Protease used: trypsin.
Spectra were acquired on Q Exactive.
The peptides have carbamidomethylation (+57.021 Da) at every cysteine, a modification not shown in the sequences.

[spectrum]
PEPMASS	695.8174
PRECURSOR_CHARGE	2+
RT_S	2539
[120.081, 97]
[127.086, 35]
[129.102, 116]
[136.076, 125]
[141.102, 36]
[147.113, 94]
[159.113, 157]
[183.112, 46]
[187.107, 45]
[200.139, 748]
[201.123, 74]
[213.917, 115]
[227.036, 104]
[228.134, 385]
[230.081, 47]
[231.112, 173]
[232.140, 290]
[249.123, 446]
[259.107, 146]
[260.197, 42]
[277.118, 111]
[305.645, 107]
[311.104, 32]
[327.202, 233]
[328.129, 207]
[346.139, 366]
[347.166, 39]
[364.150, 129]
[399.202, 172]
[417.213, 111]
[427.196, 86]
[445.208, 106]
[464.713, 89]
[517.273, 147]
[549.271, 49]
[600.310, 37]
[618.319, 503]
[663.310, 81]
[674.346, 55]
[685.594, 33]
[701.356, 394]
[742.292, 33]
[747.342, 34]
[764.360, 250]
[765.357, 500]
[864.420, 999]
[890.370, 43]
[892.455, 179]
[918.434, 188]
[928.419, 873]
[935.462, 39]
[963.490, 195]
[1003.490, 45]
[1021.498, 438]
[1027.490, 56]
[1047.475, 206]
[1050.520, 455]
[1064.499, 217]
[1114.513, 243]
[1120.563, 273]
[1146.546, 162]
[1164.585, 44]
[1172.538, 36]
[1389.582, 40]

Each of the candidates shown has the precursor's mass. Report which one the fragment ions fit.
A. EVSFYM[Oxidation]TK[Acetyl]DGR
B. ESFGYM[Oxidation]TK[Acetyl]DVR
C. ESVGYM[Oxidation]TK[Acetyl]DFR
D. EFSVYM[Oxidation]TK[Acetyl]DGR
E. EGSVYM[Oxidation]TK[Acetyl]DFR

D (EFSVYM[Oxidation]TK[Acetyl]DGR). Ion types: b and y; matched: 7 for A, 2 for B, 0 for C, 11 for D and 0 for E.

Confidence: 99%
Fragment ions:
ion	m/z
y7-64	864.420
y7	928.419
y5	618.319
y6	765.357
y9-64	1050.520
a2	249.123
y6-64	701.356
b3-18	346.139
y2	232.140
y9	1114.513
y8-64	963.490
y4	517.273
b2-18	259.107
b3	364.150
imm Y	136.076
b2	277.118
b4-18	445.208
imm F	120.081
y7^2+	464.713
y8	1027.490
y3	347.166
y5-18	600.310
y6-18	747.342